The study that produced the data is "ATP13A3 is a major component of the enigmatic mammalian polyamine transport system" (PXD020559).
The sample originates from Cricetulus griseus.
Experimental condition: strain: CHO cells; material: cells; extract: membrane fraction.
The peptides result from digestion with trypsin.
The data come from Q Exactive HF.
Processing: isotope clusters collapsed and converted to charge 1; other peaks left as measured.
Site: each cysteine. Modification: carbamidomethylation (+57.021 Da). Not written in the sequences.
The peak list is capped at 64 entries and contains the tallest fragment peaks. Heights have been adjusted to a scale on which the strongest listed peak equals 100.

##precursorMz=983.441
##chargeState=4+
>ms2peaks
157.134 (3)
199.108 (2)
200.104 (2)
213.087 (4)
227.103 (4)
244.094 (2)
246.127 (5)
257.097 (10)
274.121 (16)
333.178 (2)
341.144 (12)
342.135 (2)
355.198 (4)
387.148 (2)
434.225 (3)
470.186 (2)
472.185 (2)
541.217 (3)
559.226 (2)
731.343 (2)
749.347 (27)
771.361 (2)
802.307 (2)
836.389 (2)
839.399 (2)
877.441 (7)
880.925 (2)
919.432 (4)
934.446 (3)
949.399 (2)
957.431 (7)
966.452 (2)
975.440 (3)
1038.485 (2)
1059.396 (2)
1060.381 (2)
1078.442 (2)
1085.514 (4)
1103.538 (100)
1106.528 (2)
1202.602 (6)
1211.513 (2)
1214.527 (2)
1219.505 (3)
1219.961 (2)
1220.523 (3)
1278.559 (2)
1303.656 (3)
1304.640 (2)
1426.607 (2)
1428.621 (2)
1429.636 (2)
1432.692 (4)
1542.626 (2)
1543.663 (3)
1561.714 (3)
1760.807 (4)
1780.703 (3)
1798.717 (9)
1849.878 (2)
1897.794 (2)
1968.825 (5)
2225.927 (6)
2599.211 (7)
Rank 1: ICPDQMSQDQEPDRDQQVAQEETVPEKPSMTGEK
ID confidence: fairly high, 90%
Alternatives: none
Modifications: only the fixed ones
Formula: C159H256N46O64S3
Calculated monoisotopic mass: 3929.7354 Da
Matched intensity: 70%
Backbone bonds with an ion: 12 of 33
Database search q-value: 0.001
Order taken from the database: I1-C2, P3-E11, P12-V18, A19-Q20, P25-E26, P28-M30, G32-K34
Fragment matches:
199.108 int EP-CO
200.104 int AQ
213.087 int PD
227.103 int EP
244.094 int DQ
246.127 a2
274.121 b2
333.178 y3
341.144 int PDQ
355.198 int PEK
387.148 int QEE
434.225 y4
470.186 int DQEP
472.185 int PDQM
731.343 y7-H2O
749.347 y7
836.389 y15-H2O++
877.441 y8
880.925 y16++
1085.514 y10-H2O
1103.538 y10
1202.602 y11
1303.656 y12
1432.692 y13
1561.714 y14
1760.807 y16
1798.717 b15-NH3
2599.211 y23